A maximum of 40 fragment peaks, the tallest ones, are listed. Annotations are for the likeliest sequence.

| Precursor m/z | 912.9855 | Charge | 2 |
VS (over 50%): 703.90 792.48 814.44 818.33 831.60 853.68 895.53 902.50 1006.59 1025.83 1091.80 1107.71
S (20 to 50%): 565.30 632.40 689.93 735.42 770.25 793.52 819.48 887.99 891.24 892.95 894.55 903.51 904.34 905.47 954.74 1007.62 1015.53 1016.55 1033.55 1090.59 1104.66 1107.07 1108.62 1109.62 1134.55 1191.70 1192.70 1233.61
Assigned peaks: 565.30 (y5); 735.42 (y7); 792.48 (y8); 905.47 (y9); 1006.59 (y10); 1134.55 (y12); 1191.70 (y13); 1033.55 (b10); 1090.59 (b11); 902.50 (b9-H2O); 793.52 (y8 13C); 903.51 (b9-H2O 13C); 1007.62 (y10 13C); 1192.70 (y13 13C)
Candidates:
* DLEYLGGATLGGIVYGAR (strong, 90%)
PTMs: none
Error: +8.0 ppm
Explained intensity: 33%
Cleavages seen: 7 of 17
Measured neutral mass: 1823.956 Da

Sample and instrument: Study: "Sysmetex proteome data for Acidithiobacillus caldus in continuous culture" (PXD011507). The sample was sourced from Acidithiobacillus caldus. Conditions of this sample: strain: DSM 8584; genome: GCF_000175575.2; setting: axenic continuous culture, 38 °C; medium: Mackintosh basal salt medium with 5 mM potassium tetrathionate, pH 2.0. Proteins were digested with trypsin. Fragmentation by CID; spectra measured on LTQ Orbitrap Elite. The fragment scans are low resolution (about ±0.5 m/z).